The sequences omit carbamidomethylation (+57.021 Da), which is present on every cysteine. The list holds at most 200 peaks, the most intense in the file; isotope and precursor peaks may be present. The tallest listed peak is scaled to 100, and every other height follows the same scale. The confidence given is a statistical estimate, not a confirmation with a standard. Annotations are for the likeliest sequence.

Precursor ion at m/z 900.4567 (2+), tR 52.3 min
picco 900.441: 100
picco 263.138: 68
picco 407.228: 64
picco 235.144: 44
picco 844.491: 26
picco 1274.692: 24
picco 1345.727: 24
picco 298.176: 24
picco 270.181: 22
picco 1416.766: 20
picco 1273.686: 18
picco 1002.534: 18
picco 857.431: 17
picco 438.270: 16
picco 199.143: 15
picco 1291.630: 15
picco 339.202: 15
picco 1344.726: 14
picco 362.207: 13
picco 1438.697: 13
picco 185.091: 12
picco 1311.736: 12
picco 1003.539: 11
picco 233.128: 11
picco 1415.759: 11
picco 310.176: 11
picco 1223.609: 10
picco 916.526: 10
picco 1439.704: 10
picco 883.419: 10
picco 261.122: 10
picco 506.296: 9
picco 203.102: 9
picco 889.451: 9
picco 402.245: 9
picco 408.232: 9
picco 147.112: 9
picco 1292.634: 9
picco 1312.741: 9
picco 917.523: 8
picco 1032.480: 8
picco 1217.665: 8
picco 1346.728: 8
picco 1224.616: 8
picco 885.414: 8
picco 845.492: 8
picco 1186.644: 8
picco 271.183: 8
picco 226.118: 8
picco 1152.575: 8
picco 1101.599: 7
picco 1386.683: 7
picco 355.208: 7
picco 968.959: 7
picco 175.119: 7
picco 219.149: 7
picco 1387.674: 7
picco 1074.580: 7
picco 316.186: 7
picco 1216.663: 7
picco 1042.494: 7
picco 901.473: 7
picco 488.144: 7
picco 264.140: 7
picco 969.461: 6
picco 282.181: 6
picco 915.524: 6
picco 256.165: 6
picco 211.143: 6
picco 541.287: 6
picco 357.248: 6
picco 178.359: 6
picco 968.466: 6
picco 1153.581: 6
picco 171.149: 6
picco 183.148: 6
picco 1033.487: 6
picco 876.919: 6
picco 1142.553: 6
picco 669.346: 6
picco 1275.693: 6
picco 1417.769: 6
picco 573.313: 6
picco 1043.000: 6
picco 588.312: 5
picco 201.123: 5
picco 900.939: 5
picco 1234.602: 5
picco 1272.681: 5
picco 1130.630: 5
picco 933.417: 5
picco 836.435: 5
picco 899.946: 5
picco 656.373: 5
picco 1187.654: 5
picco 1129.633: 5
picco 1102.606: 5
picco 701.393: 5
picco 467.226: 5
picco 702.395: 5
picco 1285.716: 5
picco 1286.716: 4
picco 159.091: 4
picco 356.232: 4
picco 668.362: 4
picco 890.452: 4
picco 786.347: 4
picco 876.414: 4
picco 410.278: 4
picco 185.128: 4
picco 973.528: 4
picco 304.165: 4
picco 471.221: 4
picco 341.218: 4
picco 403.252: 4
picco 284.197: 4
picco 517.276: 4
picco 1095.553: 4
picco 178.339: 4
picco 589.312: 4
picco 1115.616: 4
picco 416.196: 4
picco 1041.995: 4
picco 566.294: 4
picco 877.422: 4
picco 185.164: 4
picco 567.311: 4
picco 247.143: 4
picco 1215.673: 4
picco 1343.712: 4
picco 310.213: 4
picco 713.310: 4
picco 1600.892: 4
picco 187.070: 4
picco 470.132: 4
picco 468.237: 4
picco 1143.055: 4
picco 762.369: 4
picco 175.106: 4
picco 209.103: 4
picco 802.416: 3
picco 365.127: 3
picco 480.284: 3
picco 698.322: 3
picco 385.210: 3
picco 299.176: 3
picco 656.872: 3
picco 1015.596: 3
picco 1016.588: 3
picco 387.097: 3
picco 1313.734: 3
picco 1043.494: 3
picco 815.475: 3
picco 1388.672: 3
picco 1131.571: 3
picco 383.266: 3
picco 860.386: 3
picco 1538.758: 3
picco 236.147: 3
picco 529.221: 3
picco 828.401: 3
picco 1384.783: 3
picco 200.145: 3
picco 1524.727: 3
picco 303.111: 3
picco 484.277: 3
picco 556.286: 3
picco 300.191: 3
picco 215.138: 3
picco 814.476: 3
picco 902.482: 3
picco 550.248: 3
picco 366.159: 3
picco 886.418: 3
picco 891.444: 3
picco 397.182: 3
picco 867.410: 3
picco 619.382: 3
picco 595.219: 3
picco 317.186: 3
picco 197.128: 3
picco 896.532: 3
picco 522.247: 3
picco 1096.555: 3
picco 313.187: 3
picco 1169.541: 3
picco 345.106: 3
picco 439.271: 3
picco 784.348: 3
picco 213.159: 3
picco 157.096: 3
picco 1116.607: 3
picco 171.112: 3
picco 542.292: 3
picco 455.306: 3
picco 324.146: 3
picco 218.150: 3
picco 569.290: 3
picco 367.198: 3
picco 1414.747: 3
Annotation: y1 = 147.112; a2 = 235.144; a2 13C = 236.147; b2 = 263.138; b2 13C = 264.140; int. VFG = 304.165; y2 = 310.176; int. LVP = 310.213; int. PQL = 339.202; int. QLV = 341.218; b3 = 362.207; int. FGC = 365.127; y3 = 407.228; y3 13C = 408.232; int. PQLV = 438.270; int. PQLV 13C = 439.271; int. YVFG = 467.226; y4 = 506.296; b5 = 566.294; y5 = 619.382; y7 = 844.491; y7 13C = 845.492; prec-H2O(2+) = 891.444; y8 = 973.528; y9 = 1074.580; y10 = 1234.602; y11 = 1291.630; y11 13C = 1292.634; y12 = 1438.697; y12 13C = 1439.704
Best match: VYVFGCTEPQLVPYK [99%]
PTMs: only the fixed ones; Bonds covered: 12 of 14; Measured neutral mass: 1798.899 Da
Looks chimeric with: VVALAAGSNVTLLADQVR, charge 2, m/z 899.02; its peaks: y1 = 175.119; b2 = 199.143; b3 = 270.181; b4 = 383.266; y3 = 402.245; y5 = 588.312; y6 = 701.393; y7 = 814.476; y8 = 915.524; y11 = 1215.673; y12 = 1272.681

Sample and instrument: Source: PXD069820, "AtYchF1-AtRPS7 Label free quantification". Source organism: Arabidopsis thaliana. Recorded for this sample: material: whole seedlings; time: 11 days old. enzyme=trypsin. Data were collected with HCD fragmentation on Orbitrap Fusion Lumos.